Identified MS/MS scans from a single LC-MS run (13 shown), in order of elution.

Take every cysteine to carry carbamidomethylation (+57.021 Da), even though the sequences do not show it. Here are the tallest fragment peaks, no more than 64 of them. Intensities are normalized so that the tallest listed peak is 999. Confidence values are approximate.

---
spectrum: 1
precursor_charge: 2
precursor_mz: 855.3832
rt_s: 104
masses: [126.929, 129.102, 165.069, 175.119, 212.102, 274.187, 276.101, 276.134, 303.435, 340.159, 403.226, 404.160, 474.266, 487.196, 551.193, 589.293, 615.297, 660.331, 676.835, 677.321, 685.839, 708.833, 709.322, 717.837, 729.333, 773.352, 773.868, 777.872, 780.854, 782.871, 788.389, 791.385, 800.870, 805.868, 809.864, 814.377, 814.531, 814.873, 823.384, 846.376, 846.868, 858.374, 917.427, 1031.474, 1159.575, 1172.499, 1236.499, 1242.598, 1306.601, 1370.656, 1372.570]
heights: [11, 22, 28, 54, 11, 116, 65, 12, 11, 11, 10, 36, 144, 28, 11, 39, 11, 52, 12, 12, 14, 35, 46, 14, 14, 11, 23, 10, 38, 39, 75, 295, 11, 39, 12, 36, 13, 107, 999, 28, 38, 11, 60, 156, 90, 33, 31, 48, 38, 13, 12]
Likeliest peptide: M[Oxidation]QQM[Oxidation]KNEQADAEVR - almost certain, 99%
Labelled peaks: 175.119: y1; 212.102: b2-CH4SO; 274.187: y2; 276.101: b2; 340.159: b3-CH4SO; 403.226: y3; 404.160: b3; 474.266: y4; 487.196: b4-CH4SO; 551.193: b4; 589.293: y5; 660.331: y6; 685.839: y12-CH4SO++; 708.833: y12-H2O++; 709.322: y12-NH3++; 717.837: y12++; 729.333: b6-CH4SO; 773.352: y13-NH3++; 788.389: y7; 823.384: prec-CH4SO++; 846.376: prec-H2O++; 846.868: prec-NH3++; 858.374: b7-CH4SO; 917.427: y8; 1031.474: y9; 1159.575: y10; 1172.499: b10-CH4SO; 1236.499: b10; 1242.598: y11-CH4SO; 1306.601: y11; 1370.656: y12-CH4SO; 1372.570: b12-CH4SO

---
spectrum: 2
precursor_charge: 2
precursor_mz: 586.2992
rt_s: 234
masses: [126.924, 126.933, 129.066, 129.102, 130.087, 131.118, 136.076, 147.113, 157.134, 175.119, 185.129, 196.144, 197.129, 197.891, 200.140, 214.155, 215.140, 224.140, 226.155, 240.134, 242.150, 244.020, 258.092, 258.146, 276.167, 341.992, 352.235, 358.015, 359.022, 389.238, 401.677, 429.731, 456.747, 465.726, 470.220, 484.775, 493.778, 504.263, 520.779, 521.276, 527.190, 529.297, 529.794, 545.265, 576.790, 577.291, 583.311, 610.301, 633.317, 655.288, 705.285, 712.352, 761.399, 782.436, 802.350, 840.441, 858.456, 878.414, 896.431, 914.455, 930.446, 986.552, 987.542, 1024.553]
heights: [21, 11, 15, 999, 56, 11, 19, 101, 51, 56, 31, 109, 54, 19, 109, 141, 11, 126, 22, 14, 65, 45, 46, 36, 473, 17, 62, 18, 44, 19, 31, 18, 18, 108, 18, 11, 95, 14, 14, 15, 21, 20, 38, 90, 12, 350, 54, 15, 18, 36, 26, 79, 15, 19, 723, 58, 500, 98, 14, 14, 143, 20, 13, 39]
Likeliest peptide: QIKPCPGDTR - almost certain, 99%
Labelled peaks: 175.119: y1; 214.155: a2; 224.140: b2-H2O; 226.155: internal KP; 242.150: b2; 258.092: internal PC; 276.167: y2; 352.235: b3-H2O; 401.677: y7++; 465.726: y8++; 527.190: internal PCPGD; 545.265: y5; 577.291: prec-H2O++; 610.301: b5-NH3; 802.350: y7; 878.414: b8-H2O; 896.431: b8; 930.446: y8

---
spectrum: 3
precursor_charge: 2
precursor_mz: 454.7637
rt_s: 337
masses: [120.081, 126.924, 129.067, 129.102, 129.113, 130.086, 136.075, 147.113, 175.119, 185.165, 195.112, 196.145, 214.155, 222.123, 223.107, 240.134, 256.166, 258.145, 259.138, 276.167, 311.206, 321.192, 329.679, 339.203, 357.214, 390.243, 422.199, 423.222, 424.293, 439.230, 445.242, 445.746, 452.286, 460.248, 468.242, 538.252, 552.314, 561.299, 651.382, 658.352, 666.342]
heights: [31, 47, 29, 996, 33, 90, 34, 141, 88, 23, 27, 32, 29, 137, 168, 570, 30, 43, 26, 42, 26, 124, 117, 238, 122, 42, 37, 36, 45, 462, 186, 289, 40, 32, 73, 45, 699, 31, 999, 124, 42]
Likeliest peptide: EKVIYTR - almost certain, 99%
Labelled peaks: 129.113: immonium R; 136.075: immonium Y; 175.119: y1; 240.134: b2-H2O; 258.145: b2; 259.138: y2-NH3; 276.167: y2; 339.203: b3-H2O; 357.214: b3; 390.243: y6++; 422.199: y3-NH3; 439.230: y3; 452.286: b4-H2O; 552.314: y4; 651.382: y5

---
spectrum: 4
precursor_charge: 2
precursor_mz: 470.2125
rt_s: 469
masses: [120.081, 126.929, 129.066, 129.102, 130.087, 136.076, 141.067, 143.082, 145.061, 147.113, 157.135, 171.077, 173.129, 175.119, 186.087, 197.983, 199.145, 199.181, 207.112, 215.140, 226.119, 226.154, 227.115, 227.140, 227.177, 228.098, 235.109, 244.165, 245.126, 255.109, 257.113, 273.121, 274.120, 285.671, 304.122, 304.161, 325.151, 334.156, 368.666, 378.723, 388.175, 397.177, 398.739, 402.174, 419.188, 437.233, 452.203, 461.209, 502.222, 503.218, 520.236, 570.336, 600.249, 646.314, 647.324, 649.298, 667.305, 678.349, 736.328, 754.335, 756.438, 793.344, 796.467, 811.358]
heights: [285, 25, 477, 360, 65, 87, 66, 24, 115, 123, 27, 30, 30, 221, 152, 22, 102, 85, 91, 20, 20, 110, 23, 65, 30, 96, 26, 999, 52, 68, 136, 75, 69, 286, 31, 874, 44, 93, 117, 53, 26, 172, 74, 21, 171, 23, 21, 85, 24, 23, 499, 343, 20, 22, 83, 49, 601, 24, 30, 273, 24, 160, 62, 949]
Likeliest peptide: GAGSFTDER - almost certain, 99%
Labelled peaks: 120.081: immonium F; 129.066: b2; 145.061: internal GS; 175.119: y1; 186.087: b3; 207.112: internal SF-CO; 235.109: internal SF; 245.126: a4; 255.109: b4-H2O; 273.121: b4; 304.161: y2; 325.151: y5-H2O++; 334.156: y5++; 368.666: y6-H2O++; 397.177: y7-H2O++; 402.174: b5-H2O; 419.188: y3; 461.209: prec-H2O++; 502.222: y4-H2O; 520.236: y4; 649.298: y5-H2O; 667.305: y5; 736.328: y6-H2O; 754.335: y6; 793.344: y7-H2O; 811.358: y7

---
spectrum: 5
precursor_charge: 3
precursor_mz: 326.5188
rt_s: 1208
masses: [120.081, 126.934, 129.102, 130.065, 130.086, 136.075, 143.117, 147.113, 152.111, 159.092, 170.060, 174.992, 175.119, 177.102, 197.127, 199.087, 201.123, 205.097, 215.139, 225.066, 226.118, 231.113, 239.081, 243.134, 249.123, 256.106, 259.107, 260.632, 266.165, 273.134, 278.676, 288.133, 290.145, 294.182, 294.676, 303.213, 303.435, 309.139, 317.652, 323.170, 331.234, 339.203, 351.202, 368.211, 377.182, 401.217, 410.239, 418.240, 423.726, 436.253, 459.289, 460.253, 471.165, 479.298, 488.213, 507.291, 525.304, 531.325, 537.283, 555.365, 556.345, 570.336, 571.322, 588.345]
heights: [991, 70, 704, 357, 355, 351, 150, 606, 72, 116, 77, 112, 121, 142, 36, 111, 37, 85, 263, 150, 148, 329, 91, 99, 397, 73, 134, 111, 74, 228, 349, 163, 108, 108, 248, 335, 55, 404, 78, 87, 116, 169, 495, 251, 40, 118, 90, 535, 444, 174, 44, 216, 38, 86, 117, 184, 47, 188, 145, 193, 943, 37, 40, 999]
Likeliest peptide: IEFGIDRK - almost certain, 99%
Labelled peaks: 120.081: immonium F; 129.102: y1-H2O; 130.086: y1-NH3; 147.113: y1; 152.111: y2++; 215.139: a2; 243.134: b2; 266.165: y4++; 294.676: y5++; 303.213: y2; 368.211: y6++; 401.217: y3-NH3; 418.240: y3; 423.726: y7-H2O++; 531.325: y4; 570.336: y5-H2O; 571.322: y5-NH3; 588.345: y5

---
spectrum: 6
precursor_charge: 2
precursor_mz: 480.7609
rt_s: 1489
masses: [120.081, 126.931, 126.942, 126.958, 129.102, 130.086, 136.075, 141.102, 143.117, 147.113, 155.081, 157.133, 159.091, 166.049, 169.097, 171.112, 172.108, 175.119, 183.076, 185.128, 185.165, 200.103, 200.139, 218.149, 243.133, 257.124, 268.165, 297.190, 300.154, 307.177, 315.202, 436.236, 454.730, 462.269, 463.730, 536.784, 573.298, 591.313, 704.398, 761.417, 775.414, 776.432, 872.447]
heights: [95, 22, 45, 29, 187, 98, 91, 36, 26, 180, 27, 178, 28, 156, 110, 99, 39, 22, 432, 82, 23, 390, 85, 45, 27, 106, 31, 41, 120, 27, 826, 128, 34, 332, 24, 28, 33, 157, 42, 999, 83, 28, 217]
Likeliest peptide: AQGLEFPAK - almost certain, 99%
Labelled peaks: 120.081: immonium F; 129.102: y1-H2O; 130.086: y1-NH3; 141.102: internal PA-CO; 143.117: internal GL-CO; 147.113: y1; 169.097: internal PA; 171.112: internal GL; 172.108: a2; 183.076: b2-NH3; 200.103: b2; 200.139: y2-H2O; 218.149: y2; 243.133: internal LE; 257.124: b3; 297.190: y3-H2O; 300.154: internal GLE; 315.202: y3; 436.236: y8-H2O++; 462.269: y4; 573.298: y5-H2O; 591.313: y5; 704.398: y6; 761.417: y7; 872.447: y8-NH3

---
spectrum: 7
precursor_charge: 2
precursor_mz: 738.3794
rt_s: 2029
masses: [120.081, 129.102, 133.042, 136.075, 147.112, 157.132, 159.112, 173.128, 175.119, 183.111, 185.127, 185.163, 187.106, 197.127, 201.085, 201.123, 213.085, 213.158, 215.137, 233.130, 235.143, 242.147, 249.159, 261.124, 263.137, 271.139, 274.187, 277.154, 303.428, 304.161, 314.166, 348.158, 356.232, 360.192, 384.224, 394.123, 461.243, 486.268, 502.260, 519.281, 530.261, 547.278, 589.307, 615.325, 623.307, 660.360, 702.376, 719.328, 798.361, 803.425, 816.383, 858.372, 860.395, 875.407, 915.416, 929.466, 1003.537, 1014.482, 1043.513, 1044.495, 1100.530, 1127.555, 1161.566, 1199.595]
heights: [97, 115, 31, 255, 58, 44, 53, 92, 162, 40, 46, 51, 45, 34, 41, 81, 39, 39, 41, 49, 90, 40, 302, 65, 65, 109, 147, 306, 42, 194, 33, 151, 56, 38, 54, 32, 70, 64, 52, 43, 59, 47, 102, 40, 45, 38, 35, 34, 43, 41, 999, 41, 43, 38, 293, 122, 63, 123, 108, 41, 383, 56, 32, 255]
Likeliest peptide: IYVGNLPSNVDER - almost certain, 99%
Labelled peaks: 136.075: immonium Y; 175.119: y1; 235.143: internal YV-CO; 249.159: a2; 263.137: internal YV; 271.139: internal VGN; 277.154: b2; 304.161: y2; 384.224: internal VGNL; 530.261: b5-NH3; 719.328: y6; 816.383: y7; 929.466: y8; 1043.513: y9; 1100.530: y10; 1199.595: y11
Another precursor seems to contribute: SIM[Oxidation]LVGNEEPDVR, charge 2, m/z 737.86; its peaks: 201.123: b2; 274.187: y2; 348.158: b3; 461.243: b4; 486.268: y4; 915.416: y8; 1014.482: y9

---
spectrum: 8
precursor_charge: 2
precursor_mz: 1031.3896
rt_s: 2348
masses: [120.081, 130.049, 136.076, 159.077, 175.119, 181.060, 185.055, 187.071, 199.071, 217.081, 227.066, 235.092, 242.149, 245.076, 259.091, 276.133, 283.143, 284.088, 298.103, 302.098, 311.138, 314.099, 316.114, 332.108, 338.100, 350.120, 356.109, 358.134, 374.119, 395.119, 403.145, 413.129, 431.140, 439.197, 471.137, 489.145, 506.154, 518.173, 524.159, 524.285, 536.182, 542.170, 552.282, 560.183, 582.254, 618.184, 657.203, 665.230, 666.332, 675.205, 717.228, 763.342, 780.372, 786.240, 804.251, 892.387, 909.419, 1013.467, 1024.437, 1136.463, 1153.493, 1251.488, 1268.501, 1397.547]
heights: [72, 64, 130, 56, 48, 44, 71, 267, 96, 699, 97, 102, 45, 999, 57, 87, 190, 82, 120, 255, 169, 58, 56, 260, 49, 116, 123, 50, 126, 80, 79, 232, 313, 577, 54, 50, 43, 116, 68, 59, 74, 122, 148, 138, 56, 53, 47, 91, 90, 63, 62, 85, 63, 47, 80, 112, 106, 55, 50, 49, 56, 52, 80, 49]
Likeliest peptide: YFQINNEDEDEEGEDES - almost certain, 99%
Labelled peaks: 120.081: immonium F; 136.076: immonium Y; 159.077: internal EG-CO; 187.071: internal EG; 217.081: y2-H2O; 227.066: internal ED-H2O; 235.092: y2; 242.149: internal QI; 245.076: internal ED; 259.091: internal EE; 276.133: internal FQ; 283.143: a2; 284.088: internal GED-H2O; 298.103: internal EEG-H2O; 302.098: internal GED; 311.138: b2; 316.114: internal EEG; 332.108: y3-H2O; 350.120: y3; 356.109: internal EDE-H2O; 358.134: internal NNE; 374.119: internal EDE; 431.140: internal DEEG; 439.197: b3; 489.145: internal EDED; 518.173: y5-H2O; 524.285: a4; 536.182: y5; 552.282: b4; 665.230: y6; 666.332: b5; 763.342: b6-NH3; 780.372: b6; 892.387: b7-NH3; 909.419: b7; 1024.437: b8; 1136.463: b9-NH3; 1153.493: b9; 1251.488: b10-NH3; 1268.501: b10; 1397.547: b11

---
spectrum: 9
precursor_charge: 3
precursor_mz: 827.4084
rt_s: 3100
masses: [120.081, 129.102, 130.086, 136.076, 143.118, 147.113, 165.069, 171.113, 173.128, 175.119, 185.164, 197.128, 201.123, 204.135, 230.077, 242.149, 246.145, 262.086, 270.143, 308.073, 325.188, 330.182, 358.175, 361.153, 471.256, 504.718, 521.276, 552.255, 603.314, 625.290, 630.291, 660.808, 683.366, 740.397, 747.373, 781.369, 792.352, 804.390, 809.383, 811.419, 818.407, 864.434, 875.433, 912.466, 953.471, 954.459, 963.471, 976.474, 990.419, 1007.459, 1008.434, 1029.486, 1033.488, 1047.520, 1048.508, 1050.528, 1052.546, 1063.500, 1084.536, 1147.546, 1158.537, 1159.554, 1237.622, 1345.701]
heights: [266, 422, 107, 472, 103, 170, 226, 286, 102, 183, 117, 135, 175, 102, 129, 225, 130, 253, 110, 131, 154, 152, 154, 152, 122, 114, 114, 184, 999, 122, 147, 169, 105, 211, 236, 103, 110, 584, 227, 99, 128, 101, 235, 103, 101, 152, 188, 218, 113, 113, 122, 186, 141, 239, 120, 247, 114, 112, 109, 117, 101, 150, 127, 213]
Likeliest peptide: NM[Oxidation]VSSIGSDTIQAIATAGPEM[Oxidation]QVK - highly likely, 90%
Labelled peaks: 129.102: y1-H2O; 130.086: y1-NH3; 147.113: y1; 262.086: b2; 361.153: b3; 521.276: y4; 630.291: b6-H2O; 740.397: y7-CH4SO; 747.373: y6; 792.352: b8; 804.390: y7; 875.433: y8; 976.474: y9; 990.419: b10-H2O; 1008.434: b10; 1029.486: y10-H2O; 1047.520: y10

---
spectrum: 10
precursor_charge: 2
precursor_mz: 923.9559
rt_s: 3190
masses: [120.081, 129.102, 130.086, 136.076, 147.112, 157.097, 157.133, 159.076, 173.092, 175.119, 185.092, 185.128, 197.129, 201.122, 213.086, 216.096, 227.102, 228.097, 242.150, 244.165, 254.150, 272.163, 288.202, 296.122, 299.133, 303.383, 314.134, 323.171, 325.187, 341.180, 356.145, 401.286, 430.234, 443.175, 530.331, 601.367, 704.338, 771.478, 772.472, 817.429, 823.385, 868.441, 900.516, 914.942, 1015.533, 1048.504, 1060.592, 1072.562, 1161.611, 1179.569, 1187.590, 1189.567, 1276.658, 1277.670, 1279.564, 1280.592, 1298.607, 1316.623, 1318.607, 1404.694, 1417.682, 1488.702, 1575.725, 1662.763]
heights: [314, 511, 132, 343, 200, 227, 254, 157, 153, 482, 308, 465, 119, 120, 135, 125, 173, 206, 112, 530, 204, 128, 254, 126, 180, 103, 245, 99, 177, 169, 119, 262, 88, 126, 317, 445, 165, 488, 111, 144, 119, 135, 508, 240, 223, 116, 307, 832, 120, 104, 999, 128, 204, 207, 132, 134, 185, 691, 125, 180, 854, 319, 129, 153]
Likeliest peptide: LASSATEDGDEGLAEILR - almost certain, 99%
Labelled peaks: 157.133: a2; 159.076: internal AS; 173.092: internal AT; 175.119: y1; 185.128: b2; 242.150: internal GLA; 244.165: a3; 254.150: b3-H2O; 272.163: b3; 288.202: y2; 341.180: b4-H2O; 401.286: y3; 430.234: b5; 530.331: y4; 601.367: y5; 771.478: y7; 823.385: y16-NH3++; 900.516: y8; 914.942: prec-H2O++; 1015.533: y9; 1072.562: y10; 1187.590: y11; 1298.607: y12-H2O; 1316.623: y12; 1417.682: y13; 1488.702: y14; 1575.725: y15; 1662.763: y16

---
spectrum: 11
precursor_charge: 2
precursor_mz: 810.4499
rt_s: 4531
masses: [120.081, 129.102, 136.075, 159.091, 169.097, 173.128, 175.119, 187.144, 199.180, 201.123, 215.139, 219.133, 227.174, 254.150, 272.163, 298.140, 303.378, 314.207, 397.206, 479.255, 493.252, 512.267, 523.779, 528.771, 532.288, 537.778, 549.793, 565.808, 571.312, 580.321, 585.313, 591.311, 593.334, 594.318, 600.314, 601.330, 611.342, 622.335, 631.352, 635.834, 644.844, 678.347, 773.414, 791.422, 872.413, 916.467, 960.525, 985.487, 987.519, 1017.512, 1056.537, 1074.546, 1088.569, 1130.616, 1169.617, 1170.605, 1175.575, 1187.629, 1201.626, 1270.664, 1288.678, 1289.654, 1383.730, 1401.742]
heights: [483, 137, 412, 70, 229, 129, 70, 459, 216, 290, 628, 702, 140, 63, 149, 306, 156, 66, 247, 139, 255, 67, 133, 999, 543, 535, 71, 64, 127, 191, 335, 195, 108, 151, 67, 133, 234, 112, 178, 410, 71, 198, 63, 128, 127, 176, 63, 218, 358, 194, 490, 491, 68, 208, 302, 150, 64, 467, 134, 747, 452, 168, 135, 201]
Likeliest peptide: LTPAEVKDYLASIIS - almost certain, 99%
Labelled peaks: 136.075: immonium Y; 187.144: a2; 201.123: y2-H2O; 215.139: b2; 219.133: y2; 298.140: internal PAE; 314.207: y3-H2O; 397.206: internal PAEV; 512.267: b5; 565.808: b10++; 593.334: b6-H2O; 601.330: b11++; 611.342: b6; 635.834: b12-H2O++; 644.844: b12++; 1017.512: b9; 1130.616: b10; 1201.626: b11; 1270.664: b12-H2O; 1288.678: b12; 1383.730: b13-H2O; 1401.742: b13

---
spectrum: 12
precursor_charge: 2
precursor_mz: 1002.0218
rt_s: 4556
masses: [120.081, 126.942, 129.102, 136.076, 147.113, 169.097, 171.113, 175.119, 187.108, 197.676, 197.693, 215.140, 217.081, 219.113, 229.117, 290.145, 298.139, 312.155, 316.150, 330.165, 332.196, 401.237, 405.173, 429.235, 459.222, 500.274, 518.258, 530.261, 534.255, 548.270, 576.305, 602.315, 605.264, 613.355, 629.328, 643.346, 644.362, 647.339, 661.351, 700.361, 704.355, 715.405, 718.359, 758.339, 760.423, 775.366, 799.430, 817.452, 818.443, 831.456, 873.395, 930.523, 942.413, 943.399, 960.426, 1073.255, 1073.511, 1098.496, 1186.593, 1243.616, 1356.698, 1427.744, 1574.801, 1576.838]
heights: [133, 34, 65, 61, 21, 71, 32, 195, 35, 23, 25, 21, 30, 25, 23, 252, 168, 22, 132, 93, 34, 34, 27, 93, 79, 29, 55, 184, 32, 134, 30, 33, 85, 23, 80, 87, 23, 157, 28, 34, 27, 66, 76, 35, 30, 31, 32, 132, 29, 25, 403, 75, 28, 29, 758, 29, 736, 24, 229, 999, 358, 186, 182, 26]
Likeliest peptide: VSEIFALGILSPEELDDR - almost certain, 99%
Labelled peaks: 120.081: immonium F; 169.097: b2-H2O; 171.113: internal LG; 175.119: y1; 187.108: b2; 217.081: internal SE; 219.113: internal FA; 229.117: internal LD; 290.145: y2; 298.139: b3-H2O; 312.155: internal SEI-H2O; 316.150: b3; 330.165: internal SEI; 332.196: internal IFA; 401.237: a4; 405.173: y3; 429.235: b4; 518.258: y4; 576.305: b5; 629.328: b6-H2O; 647.339: b6; 758.339: y6-H2O; 760.423: b7; 799.430: b8-H2O; 817.452: b8; 873.395: y7; 930.523: b9; 942.413: y8-H2O; 943.399: y8-NH3; 960.426: y8; 1073.511: y9; 1186.593: y10; 1243.616: y11; 1356.698: y12; 1427.744: y13; 1574.801: y14

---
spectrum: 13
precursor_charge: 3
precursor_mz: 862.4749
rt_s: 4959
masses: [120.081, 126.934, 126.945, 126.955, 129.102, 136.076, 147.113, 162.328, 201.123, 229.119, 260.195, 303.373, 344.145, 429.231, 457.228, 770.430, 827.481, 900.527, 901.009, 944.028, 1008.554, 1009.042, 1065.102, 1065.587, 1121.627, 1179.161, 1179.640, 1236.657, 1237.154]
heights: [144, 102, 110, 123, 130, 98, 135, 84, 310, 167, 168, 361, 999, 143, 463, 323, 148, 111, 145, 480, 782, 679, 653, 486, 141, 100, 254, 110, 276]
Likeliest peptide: IDDLLESFIGIRDPDLAETLVLK - highly likely, 90%
Labelled peaks: 120.081: immonium F; 129.102: y1-H2O; 147.113: y1; 201.123: a2; 229.119: b2; 260.195: y2; 344.145: b3; 429.231: a4; 457.228: b4; 770.430: y14++; 900.527: y16++; 944.028: y17++; 1008.554: y18++; 1065.102: y19++; 1121.627: y20++; 1179.161: y21++; 1236.657: y22++; 1237.154: y22++ 13C

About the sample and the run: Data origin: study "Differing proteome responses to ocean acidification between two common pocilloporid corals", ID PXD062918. The sample comes from Stylophora pistillata. Experimental condition: material: whole body tissue; treatment: seawater pCO2 ~940 ppm; time: 62 days; medium: seawater at 28 C; method: Q Exactive HF, label-free. Protease used: trypsin. Precursor fragmentation: HCD.